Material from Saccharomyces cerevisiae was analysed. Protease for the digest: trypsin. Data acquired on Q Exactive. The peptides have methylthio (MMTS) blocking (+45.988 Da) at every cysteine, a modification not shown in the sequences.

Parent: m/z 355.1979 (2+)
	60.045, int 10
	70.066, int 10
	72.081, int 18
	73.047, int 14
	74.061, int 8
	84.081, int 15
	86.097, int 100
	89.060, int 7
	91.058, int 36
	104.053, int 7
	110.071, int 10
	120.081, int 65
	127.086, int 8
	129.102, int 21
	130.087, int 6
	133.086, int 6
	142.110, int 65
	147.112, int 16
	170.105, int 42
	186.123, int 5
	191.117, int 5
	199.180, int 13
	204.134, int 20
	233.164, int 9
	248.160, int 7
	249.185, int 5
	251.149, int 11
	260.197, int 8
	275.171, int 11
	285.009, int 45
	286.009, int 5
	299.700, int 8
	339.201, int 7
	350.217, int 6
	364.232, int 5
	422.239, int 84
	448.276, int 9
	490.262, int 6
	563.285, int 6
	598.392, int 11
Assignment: none found
Precursor neutral mass: 708.381 Da